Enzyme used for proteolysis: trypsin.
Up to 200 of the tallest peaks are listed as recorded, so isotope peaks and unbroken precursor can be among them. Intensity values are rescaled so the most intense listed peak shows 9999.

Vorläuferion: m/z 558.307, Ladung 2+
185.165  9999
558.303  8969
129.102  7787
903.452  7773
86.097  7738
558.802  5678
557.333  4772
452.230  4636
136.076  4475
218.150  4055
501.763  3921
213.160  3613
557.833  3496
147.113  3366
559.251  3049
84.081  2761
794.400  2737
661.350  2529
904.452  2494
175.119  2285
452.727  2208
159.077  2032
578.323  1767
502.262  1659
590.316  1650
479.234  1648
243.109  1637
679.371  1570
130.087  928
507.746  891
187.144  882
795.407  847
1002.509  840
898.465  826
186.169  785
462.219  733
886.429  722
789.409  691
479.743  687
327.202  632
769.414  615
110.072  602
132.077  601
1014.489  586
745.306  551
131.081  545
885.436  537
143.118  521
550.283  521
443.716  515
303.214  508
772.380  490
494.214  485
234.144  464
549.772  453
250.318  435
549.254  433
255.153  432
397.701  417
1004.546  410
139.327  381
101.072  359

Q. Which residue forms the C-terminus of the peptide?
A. Lysine [K].

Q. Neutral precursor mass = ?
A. The neutral mass is 1114.599 Da, from (m/z − 1.00728) × 2.

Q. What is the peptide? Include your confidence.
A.
1. IVNQAKDEAK (0.99)

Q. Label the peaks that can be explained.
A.
- 147.113: y1
- 218.150: y2
- 462.219: y4
- 590.316: y5
- 661.350: y6
- 789.409: y7
- 903.452: y8
- 452.230: y8^2
- 1002.509: y9
- 501.763: y9^2
- 213.160: b2
- 327.202: b3
- 769.414: b7
- 898.465: b8
- 129.102: y1-H2O
- 130.087: y1-NH3
- 772.380: y7-NH3
- 885.436: y8-H2O
- 886.429: y8-NH3
- 443.716: y8-NH3^2
- 185.165: a2
- 558.303: parent^2
- 243.109: int. NQ
- 84.081: K-NH3 immonium
- 86.097: L/I immonium
- 101.072: Q immonium
- 186.169: a2 iso1
- 502.262: y9^2 iso1
- 558.802: parent^2 iso1
- 904.452: y8 iso1

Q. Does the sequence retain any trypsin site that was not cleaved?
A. The missed-cleavage count is 1, with no cut after K6.

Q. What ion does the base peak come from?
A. m/z 185.165, ion a2, the first 2 residues (IV), charge 1+, minus CO.